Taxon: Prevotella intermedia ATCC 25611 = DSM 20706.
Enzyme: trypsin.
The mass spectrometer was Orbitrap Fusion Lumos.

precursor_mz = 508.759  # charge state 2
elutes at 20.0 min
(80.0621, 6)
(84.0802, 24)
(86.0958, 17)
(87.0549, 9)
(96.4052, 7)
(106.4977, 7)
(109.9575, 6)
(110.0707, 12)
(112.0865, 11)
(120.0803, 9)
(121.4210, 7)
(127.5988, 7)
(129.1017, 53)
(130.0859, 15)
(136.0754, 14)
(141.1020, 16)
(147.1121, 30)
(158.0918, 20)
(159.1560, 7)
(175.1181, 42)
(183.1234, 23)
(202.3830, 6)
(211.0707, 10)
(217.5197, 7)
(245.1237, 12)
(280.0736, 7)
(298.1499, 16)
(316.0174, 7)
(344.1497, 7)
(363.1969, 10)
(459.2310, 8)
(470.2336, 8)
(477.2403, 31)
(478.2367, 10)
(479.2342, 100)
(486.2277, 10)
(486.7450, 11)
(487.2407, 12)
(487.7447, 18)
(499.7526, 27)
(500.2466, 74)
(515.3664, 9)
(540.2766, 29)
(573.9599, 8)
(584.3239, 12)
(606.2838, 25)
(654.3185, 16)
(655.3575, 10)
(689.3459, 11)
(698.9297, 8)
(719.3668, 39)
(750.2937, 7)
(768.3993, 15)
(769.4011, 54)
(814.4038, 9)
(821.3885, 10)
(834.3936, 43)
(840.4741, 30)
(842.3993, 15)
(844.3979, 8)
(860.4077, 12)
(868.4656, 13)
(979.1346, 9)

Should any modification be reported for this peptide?
Yes. What should be reported: an acetaldehyde adduct on the N-terminus.

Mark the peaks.
86.0958  Imm-L/I
87.0549  Imm-N
112.0865  Imm-R-NH3
158.0918  y1-NH3
175.1181  y1
183.1234  b1
245.1237  y2-NH3
298.1499  b2
363.1969  y3
459.2310  y4-H2O
477.2403  y4
499.7526  prec-H2O++
500.2466  prec-NH3++
540.2766  b4
606.2838  y5
654.3185  b5
719.3668  y6
814.4038  a7
834.3936  y7
842.3993  b7

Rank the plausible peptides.
(+26.02)-RDIENTSR
Estimated probability: 90%

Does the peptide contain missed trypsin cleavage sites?
Missed sites: 1, after R1.

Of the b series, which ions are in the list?
b1, b2, b4, b5 and b7.

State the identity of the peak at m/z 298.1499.
The ion at m/z 298.1499 is b2, corresponding to the first 2 residues (RD), charge 1+.